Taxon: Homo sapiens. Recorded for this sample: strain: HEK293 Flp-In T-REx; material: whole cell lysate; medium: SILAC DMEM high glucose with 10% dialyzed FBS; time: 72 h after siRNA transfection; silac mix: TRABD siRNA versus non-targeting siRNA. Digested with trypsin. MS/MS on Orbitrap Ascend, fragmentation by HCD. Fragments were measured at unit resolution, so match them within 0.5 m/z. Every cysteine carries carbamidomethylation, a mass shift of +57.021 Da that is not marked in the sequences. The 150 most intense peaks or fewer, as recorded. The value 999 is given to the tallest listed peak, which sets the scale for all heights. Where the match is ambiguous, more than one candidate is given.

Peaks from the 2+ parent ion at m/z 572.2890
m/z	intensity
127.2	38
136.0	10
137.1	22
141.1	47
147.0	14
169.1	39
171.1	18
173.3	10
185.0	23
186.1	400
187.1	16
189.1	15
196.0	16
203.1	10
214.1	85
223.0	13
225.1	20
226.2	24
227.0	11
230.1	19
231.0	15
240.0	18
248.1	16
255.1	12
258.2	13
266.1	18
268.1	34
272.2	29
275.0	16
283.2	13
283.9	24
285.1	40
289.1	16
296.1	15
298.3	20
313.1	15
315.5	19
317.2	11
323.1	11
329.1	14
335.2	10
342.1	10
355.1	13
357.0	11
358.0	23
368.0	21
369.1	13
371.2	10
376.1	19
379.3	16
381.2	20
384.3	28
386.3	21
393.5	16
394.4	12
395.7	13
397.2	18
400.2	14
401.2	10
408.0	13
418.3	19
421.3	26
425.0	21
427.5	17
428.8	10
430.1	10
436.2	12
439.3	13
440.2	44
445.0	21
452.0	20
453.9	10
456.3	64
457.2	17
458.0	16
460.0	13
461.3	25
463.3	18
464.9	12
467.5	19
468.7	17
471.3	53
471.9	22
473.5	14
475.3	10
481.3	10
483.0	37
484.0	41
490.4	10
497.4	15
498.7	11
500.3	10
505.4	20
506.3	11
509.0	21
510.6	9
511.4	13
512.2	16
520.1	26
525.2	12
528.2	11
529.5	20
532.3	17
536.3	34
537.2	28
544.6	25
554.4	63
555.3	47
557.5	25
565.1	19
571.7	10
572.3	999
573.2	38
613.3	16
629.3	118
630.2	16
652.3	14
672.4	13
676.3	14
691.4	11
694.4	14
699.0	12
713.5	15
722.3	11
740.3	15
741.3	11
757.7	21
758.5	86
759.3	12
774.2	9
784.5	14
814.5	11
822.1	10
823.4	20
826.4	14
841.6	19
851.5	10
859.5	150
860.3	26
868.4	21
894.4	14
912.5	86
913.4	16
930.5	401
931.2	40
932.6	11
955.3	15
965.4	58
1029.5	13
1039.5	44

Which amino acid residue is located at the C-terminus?
Lysine (K)

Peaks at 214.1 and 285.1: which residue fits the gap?
A gap of 71.0 fits alanine (A), residue mass 71.0.

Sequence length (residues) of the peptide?
Residue count: 11.

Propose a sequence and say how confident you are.
NVATEGTSTQK[Label:13C(6)15N(2)] - almost certain

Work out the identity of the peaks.
a2: 186.1
b2: 214.1
b3-17: 268.1
y2: 283.2
b3: 285.1
y3: 384.3
y4: 471.3
y6: 629.3
y6 M+1: 630.2
y7: 758.5
y7 M+1: 759.3
y8: 859.5
y8 M+1: 860.3
y9-18: 912.5
y9-18 M+1: 913.4
y9: 930.5
y10: 1029.5

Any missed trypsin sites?
No.

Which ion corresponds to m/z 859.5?
m/z 859.5 is y8: the last 8 residues (TEGTSTQK), charge 1+.